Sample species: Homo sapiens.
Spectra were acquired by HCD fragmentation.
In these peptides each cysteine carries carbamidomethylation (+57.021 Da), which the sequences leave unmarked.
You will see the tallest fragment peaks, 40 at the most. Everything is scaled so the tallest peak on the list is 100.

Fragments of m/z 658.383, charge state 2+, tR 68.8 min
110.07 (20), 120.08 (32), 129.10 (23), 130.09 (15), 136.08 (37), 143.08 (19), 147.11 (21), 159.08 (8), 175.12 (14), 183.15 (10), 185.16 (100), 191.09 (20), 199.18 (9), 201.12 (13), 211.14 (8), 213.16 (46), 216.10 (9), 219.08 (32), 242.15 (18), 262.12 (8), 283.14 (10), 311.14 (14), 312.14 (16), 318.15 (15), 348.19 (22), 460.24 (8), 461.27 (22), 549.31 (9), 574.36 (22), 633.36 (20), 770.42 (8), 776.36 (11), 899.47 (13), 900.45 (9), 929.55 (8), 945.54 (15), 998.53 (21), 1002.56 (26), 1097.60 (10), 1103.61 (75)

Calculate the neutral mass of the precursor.
Using (m/z − 1.00728) × 2, the mass is 1314.751 Da.

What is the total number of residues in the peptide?
14 amino acid residues.

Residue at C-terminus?
It is lysine (K).

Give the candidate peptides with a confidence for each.
IVTGGSNIILGSGK (99%)

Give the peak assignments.
- 185.16: a2
- 1103.61: y12
- 213.16: b2
- 1002.56: y11
- 129.10: y1-H2O
- 461.27: y5
- 574.36: y6
- 348.19: y4
- 147.11: y1
- 945.54: y10
- 130.09: y1-NH3
- 201.12: internal VT
- 216.10: internal TGG
- 159.08: internal TG

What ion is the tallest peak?
m/z: 185.16 | Ion: a2 | Description: the first 2 residues (IV), charge 1+, minus CO

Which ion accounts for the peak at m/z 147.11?
m/z 147.11 corresponds to y1, i.e. the last residue (K), charge 1+.

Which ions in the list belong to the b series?
b2.

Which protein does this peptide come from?
Keratin, type II cytoskeletal 78 (KRT78, Q8N1N4), residues 471 to 484.